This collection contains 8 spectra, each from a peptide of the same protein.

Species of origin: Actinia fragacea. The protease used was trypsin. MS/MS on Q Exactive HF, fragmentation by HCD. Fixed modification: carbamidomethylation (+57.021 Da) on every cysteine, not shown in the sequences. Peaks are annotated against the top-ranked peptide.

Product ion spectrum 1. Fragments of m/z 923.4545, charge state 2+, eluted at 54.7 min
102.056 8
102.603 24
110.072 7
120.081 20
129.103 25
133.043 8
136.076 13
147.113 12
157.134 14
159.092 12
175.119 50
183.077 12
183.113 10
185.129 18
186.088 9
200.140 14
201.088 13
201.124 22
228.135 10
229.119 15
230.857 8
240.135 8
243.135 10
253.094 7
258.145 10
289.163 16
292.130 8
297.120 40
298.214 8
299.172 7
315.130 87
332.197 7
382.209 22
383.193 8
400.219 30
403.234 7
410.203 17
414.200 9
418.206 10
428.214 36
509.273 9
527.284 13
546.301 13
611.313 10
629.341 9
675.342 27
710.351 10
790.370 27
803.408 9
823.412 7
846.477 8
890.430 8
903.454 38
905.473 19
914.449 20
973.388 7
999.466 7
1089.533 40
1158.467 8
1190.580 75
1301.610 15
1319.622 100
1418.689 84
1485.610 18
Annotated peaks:
y1 +R	175.119
y2 +N	289.163
y3 +E	418.206
y4 +K	546.301
y5 +E	675.342
y6 +D	790.370
y7 +I	903.454
y8 +W	1089.533
y9 +T	1190.580
y10 +E	1319.622
y11 +V	1418.689
y13^2 +NI	823.412
b2 +EA	201.088
b3 +N	315.130
b4 +I	428.214
b5 +V	527.284
y10-H2O	1301.610
b2-H2O	183.077
b3-H2O	297.120
b4-H2O	410.203
b5-H2O	509.273
a1	102.056
a4	400.219
precursor-H2O^2	914.449
internal AN	186.088
internal NI-CO	200.140
internal VE-CO	201.124
internal NI	228.135
internal VE	229.119
internal EK-H2O	240.135
internal EK	258.145
internal ANI	299.172
immonium W	159.092
Top hit: EANIVETWIDEKENR
Est. probability: 99%
Other candidates: none in contention

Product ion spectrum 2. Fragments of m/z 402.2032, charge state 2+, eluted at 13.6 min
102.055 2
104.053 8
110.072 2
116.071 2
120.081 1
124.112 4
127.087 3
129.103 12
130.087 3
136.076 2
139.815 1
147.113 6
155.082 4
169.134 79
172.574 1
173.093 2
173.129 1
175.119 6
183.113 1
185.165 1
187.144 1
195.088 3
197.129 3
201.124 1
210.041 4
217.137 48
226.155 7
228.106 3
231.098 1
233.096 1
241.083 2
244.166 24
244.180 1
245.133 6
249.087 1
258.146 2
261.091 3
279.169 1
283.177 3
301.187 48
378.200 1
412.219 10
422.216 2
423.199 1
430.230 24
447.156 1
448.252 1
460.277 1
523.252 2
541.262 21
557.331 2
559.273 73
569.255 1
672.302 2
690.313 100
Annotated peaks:
y1 +K	147.113
y2 +P	244.166
y3 +G	301.187
y4 +E	430.230
y5 +E	559.273
y6 +M	690.313
b2 +LM	245.133
y1-H2O	129.103
y1-NH3	130.087
y2-H2O	226.155
y3-H2O	283.177
y4-H2O	412.219
y5-H2O	541.262
y6-H2O	672.302
a2	217.137
internal GP-CO	127.087
internal GP	155.082
internal ME-CO	233.096
internal ME	261.091
internal MEEG	447.156
immonium E	102.055
immonium M	104.053
Top hit: LMEEGPK
Est. probability: 99%
Other candidates: none in contention

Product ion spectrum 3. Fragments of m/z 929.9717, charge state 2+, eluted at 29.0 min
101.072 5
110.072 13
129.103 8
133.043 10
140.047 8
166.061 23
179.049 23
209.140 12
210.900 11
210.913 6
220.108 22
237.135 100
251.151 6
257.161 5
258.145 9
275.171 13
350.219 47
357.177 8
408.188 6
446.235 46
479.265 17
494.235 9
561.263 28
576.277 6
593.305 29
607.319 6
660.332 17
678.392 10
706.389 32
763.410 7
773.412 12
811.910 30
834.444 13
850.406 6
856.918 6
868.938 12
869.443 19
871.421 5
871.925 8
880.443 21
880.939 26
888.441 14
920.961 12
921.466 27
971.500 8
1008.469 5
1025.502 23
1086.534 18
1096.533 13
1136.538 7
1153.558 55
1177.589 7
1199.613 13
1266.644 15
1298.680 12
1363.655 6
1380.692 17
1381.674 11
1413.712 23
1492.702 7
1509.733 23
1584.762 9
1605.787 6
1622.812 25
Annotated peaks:
y2 +QK	275.171
y4 +GN	446.235
y5 +D	561.263
y6 +V	660.332
y7 +I	773.412
y8 +D	888.441
y9 +H	1025.502
y10 +A	1096.533
y11 +G	1153.558
y12 +I	1266.644
y13 +N	1380.692
y14 +E	1509.733
y15 +L	1622.812
y15^2	811.910
y16^2 +H	880.443
b2 +VH	237.135
b3 +L	350.219
b4 +E	479.265
b5 +N	593.305
b6 +I	706.389
b7 +G	763.410
b8 +A	834.444
b9 +H	971.500
b10 +D	1086.534
b11 +I	1199.613
b12 +V	1298.680
b13 +D	1413.712
b15 +GN	1584.762
b16^2 +Q	856.918
y1-H2O	129.103
y2-H2O	257.161
y2-NH3	258.145
y8-NH3	871.421
y9-NH3	1008.469
y11-NH3	1136.538
y13-NH3	1363.655
y14-NH3	1492.702
y15-NH3	1605.787
y16-NH3^2	871.925
b5-NH3	576.277
a2	209.140
a6	678.392
precursor-H2O^2	920.961
precursor-NH3^2	921.466
internal HL	251.151
internal LEN	357.177
internal HLEN	494.235
immonium Q	101.072
immonium H	110.072
y16^2 iso1	880.939
Top hit: VHLENIGAHDIVDGNQK
Est. probability: 90%
Other candidates: none in contention

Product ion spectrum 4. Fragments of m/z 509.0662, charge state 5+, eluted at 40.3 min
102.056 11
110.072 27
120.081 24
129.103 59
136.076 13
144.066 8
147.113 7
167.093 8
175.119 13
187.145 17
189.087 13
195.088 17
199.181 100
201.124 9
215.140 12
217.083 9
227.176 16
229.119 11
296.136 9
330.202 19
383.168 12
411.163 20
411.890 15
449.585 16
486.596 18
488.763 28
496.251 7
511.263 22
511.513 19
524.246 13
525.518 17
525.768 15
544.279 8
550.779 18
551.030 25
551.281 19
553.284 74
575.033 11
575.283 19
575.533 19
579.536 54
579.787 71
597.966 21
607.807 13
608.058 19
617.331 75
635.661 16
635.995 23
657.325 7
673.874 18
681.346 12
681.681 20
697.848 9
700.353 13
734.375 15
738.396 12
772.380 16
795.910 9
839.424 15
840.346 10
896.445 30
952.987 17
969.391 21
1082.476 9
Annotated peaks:
y1 +R	175.119
y5^2	330.202
y8^2 +TTD	488.763
y9^2 +E	553.284
y10^2 +K	617.331
y10^3	411.890
y11^2 +I	673.874
y11^3	449.585
y12^2 +E	738.396
y13^2 +D	795.910
y14^2 +S	839.424
y15^2 +N	896.445
y15^3	597.966
y16^2 +I	952.987
y16^3	635.661
y17^3 +H	681.346
y18^3 +G	700.353
y20^3 +DT	772.380
b2 +LI	227.176
y9-H2O^2	544.279
a2	199.181
internal GH-CO	167.093
internal DT-CO	189.087
internal GH	195.088
internal ID-CO	201.124
internal DT	217.083
internal ID	229.119
internal TGH	296.136
internal DTGH	411.163
immonium E	102.056
immonium H	110.072
y16^3 iso1	635.995
y17^3 iso1	681.681
Top hit: LIDTGHINSDEIKETTDRLNTR
Est. probability: 99%
Other candidates: none in contention

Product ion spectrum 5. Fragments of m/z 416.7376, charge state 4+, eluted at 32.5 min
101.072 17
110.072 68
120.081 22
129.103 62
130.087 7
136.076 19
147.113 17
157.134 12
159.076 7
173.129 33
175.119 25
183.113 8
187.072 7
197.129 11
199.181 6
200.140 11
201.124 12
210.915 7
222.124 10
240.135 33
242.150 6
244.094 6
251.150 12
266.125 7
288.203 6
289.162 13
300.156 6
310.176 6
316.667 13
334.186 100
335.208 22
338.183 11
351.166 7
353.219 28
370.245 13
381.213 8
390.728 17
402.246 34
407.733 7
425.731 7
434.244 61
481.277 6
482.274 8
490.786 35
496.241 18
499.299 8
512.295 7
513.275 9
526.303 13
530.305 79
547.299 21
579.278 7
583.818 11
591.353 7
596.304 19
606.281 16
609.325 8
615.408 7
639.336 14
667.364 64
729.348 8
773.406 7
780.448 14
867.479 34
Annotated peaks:
y1 +R	175.119
y2 +N	289.162
y3 +L	402.246
y4 +Q	530.305
y5 +H	667.364
y5^2	334.186
y6 +L	780.448
y6^2	390.728
y7 +S	867.479
y7^2	434.244
y8^2 +L	490.786
y9^2 +A	526.303
y10^2 +D	583.818
b3 +QKL	370.245
y4-H2O	512.295
y4-NH3	513.275
y7-NH3^2	425.731
y8-NH3^2	482.274
y11-NH3^2	639.336
b2-NH3	240.135
b3-NH3	353.219
b4-NH3	481.277
b5-NH3	596.304
a1	101.072
internal DA-CO	159.076
internal LS-CO	173.129
internal LS-H2O	183.113
internal DA	187.072
internal LS	201.124
internal LQ	242.150
internal QD	244.094
internal LH	251.150
internal HQ	266.125
internal DAL	300.156
internal SLH	338.183
immonium H	110.072
Top hit: QKLQDALSLHQLNR
Est. probability: 99%
Other candidates: none in contention

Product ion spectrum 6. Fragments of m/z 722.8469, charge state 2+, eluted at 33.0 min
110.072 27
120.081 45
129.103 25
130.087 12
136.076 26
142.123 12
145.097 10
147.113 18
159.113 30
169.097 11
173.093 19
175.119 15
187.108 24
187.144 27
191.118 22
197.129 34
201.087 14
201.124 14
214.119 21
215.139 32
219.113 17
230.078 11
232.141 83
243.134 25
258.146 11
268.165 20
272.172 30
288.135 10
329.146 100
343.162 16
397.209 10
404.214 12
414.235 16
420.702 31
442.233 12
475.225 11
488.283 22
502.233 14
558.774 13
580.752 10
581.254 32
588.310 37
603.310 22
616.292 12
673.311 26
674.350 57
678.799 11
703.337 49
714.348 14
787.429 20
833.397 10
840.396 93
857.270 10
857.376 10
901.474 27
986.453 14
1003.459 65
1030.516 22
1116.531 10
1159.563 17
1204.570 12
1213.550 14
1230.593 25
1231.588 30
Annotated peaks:
y1 +R	175.119
y2 +G	232.141
y4 +QD	475.225
y5 +L	588.310
y6 +D	703.337
y7 +H	840.396
y7^2	420.702
y8 +Y	1003.459
y8^2	502.233
y9^2 +L	558.774
y10^2 +D	616.292
y11^2 +N	673.311
b2 +VN	214.119
b3 +D	329.146
b4 +L	442.233
b7 +YHD	857.376
b10 +LQD	1213.550
a4	414.235
internal ND	230.078
internal NDL	343.162
immonium H	110.072
immonium Y	136.076
Top hit: VNDLYHDLQDGR
Est. probability: 99%
Other candidates: none in contention

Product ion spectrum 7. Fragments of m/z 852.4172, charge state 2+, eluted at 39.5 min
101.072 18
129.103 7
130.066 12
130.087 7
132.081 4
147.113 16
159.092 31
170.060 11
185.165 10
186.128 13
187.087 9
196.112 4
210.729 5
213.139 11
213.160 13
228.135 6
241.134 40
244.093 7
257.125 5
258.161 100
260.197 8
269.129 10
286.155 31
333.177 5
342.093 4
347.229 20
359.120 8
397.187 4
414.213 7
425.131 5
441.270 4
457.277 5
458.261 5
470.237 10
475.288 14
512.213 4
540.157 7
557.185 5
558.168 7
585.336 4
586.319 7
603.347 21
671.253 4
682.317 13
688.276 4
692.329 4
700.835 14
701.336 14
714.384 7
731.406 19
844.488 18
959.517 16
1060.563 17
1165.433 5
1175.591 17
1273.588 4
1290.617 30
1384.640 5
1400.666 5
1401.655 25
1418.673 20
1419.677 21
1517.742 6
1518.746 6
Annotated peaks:
y1 +K	147.113
y2 +L	260.197
y3 +S	347.229
y4 +Q	475.288
y5 +Q	603.347
y6 +Q	731.406
y7 +L	844.488
y8 +D	959.517
y9 +T	1060.563
y10 +D	1175.591
y11 +D	1290.617
y12 +Q	1418.673
y13 +V	1517.742
b2 +WV	286.155
b3 +Q	414.213
y1-H2O	129.103
y1-NH3	130.087
y4-H2O	457.277
y4-NH3	458.261
y5-H2O	585.336
y5-NH3	586.319
y6-NH3	714.384
y11-NH3	1273.588
y12-H2O	1400.666
y12-NH3	1401.655
y12-H2O^2	700.835
b3-NH3	397.187
b4-NH3	512.213
a2	258.161
internal VQ	228.135
internal QD	244.093
internal QQ	257.125
internal QDD	359.120
immonium Q	101.072
immonium W	159.092
y12-H2O^2 iso1	701.336
y12 iso1	1419.677
y13 iso1	1518.746
Top hit: WVQDDTDLQQQSLK
Est. probability: 99%
Other candidates: none in contention

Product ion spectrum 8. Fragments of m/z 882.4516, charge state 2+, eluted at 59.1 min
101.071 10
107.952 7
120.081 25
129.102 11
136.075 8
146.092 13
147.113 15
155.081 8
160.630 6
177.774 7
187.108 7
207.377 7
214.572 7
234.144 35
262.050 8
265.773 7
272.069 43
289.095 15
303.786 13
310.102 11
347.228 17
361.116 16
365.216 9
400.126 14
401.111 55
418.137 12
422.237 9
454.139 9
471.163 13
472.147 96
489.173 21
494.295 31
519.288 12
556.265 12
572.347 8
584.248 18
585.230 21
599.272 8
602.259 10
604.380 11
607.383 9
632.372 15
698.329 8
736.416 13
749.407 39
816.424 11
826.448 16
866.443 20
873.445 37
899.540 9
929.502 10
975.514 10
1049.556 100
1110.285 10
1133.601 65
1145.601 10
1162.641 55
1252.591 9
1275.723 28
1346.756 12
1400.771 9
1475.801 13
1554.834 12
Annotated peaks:
y1 +K	147.113
y2 +S	234.144
y3 +L	347.228
y4 +F	494.295
y5 +L	607.383
y6 +E	736.416
y9 +GQQ	1049.556
y10 +L	1162.641
y11 +L	1275.723
y12 +A	1346.756
y13 +E	1475.801
b2 +QC	289.095
b3 +E	418.137
b4 +A	489.173
b5 +L	602.259
y1-H2O	129.102
y8-NH3	975.514
b2-NH3	272.069
b3-H2O	400.126
b3-NH3	401.111
b4-H2O	471.163
b4-NH3	472.147
b5-H2O	584.248
b5-NH3	585.230
b11-H2O	1252.591
a1	101.071
precursor-H2O^2	873.445
internal CEA	361.116
immonium F	120.081
Top hit: QCEALLGQQELFLSK
Est. probability: 99%
Other candidates: none in contention

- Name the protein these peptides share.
  Spectrin beta chain (LOC116290061, A0A6P8HCV3, Actinia tenebrosa).